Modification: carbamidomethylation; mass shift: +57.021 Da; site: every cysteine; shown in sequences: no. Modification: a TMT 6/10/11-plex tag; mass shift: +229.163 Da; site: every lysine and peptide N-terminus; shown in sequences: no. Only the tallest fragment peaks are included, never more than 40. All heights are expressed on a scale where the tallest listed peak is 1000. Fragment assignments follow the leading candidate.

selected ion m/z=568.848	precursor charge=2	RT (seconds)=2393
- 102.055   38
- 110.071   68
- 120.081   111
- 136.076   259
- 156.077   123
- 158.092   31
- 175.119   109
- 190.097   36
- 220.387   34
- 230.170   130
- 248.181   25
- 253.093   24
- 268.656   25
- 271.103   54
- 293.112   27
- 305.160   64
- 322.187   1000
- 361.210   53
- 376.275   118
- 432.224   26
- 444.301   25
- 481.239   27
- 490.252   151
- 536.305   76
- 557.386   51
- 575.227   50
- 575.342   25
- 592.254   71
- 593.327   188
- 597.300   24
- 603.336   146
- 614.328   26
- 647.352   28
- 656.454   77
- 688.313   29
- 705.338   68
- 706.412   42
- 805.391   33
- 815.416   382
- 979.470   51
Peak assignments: 156.077 -> y1; 271.103 -> y2; 481.239 -> y4; 444.301 -> b2; 557.386 -> b3; 656.454 -> b4; 253.093 -> y2-H2O; 110.071 -> imm. H; 230.170 -> whole tag
Call: TIIVPLDH, probability 0.80

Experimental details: Organism: Oceanidesulfovibrio marinus. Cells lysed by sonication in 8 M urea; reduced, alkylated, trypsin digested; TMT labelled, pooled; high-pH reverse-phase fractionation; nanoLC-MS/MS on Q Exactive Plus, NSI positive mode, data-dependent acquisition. Sample details: run type: fraction series; strain: CS1; material: cells. Proteins were cut into peptides with trypsin. Measured on Q Exactive Plus (HCD).